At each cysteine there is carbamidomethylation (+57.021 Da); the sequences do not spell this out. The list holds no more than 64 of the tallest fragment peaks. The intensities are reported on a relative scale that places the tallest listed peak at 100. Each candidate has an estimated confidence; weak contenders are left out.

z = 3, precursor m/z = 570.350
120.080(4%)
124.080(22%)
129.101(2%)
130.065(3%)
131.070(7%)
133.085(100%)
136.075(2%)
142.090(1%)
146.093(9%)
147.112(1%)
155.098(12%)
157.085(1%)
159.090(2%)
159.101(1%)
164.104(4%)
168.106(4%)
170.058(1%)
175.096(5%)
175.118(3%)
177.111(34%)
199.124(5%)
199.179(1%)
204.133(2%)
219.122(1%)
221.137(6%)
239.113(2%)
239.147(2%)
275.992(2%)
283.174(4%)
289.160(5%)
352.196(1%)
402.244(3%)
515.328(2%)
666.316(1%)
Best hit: LNVVRITLPSLAERK
P(correct): 0.60
Also possible: another sequence or form, probability 0.40
Measured neutral mass: 1708.028 Da
Ion assignments:
- y1-H2O, 129.101
- y1, 147.112
- b5-NH3++, 283.174

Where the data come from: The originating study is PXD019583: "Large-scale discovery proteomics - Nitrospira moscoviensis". The material is from Nitrospira moscoviensis. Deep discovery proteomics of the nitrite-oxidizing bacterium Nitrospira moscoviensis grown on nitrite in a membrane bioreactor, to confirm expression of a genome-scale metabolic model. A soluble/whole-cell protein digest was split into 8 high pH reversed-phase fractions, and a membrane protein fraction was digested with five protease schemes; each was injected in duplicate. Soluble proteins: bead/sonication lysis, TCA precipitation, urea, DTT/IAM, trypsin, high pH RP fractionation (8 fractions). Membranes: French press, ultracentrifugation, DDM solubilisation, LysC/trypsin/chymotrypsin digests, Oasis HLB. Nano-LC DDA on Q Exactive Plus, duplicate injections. Experimental condition: run type: fraction series; strain: M-1; genome: NZ_CP011801.1; material: cells; medium: NOB mineral salts medium with nitrite; setting: membrane bioreactor, steady state; extract: soluble protein fraction, high pH reversed-phase fractionated; fraction: high pH fraction 8. Digestion enzyme: trypsin.